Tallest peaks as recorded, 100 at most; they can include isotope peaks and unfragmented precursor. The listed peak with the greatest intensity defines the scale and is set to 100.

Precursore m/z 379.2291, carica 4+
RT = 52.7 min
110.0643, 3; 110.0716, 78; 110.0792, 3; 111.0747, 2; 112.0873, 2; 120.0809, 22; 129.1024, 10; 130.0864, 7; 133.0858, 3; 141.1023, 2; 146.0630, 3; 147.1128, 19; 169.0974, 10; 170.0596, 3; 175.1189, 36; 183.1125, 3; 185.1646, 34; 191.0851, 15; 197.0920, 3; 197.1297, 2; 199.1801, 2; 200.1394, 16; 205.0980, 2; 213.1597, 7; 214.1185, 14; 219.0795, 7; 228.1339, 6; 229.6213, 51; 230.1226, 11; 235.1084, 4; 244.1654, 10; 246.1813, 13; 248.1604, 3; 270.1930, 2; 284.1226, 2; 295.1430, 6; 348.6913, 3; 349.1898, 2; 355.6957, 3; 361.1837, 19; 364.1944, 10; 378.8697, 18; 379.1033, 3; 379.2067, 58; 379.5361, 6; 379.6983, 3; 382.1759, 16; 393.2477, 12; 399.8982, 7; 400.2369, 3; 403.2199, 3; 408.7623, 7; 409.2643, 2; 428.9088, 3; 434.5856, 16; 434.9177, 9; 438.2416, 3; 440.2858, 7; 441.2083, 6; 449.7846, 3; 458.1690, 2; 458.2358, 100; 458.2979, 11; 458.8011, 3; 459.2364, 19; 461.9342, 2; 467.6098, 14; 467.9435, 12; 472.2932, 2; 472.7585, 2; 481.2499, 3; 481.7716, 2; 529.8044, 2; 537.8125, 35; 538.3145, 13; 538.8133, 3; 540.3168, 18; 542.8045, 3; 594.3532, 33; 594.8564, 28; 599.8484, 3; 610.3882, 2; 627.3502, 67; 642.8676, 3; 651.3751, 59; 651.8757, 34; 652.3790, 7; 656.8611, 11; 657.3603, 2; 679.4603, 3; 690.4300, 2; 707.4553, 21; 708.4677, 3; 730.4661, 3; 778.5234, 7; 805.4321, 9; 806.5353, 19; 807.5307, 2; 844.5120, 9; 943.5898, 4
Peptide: IVNLLRPLHPADR, confident, 99%
Molecular formula: C68H116N22O17
Theoretical neutral mass: 1512.8889 Da
Explained intensity: 58%
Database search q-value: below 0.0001
Protein match: Rhodanese domain protein (Pden_0523, A1AZE1)
Protein's organism: Paracoccus denitrificans
Residues the ladder does not order: L5-R6, P7-H9, A11-D12
Ions assigned:
- imm(H), 110.0716
- imm(H) isotope, 111.0747
- imm(R-NH3), 112.0873
- internal-PA-CO, 141.1023
- internal-PA, 169.0974
- y1, 175.1189
- a2, 185.1646
- internal-NL-CO, 200.1394
- b2, 213.1597
- internal-VN, 214.1185
- internal-NL, 228.1339
- y4++, 229.6213
- y4++ isotope, 230.1226
- internal-LR, 270.1930
- internal-PAD, 284.1226
- y3, 361.1837
- y7++, 403.2199
- y11+++, 434.5856
- y11+++ isotope, 434.9177
- b4, 440.2858
- y4-NH3, 441.2083
- y4, 458.2358
- y4 isotope, 459.2364
- y12+++, 467.6098
- y12+++ isotope, 467.9435
- y8-NH3++, 472.7585
- y9++, 537.8125
- y9++ isotope, 538.3145
- y9++ 2nd isotope, 538.8133
- y10++, 594.3532
- y10++ isotope, 594.8564
- y11-NH3++, 642.8676
- y11++, 651.3751
- y11++ isotope, 651.8757
- y11++ 2nd isotope, 652.3790
- y7, 805.4321

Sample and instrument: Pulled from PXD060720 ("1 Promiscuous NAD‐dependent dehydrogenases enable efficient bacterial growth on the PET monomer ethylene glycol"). Species sampled: Paracoccus denitrificans SD1. The sample: material: cells. The enzyme used for digestion was trypsin. Instrument: Orbitrap Exploris 480, HCD.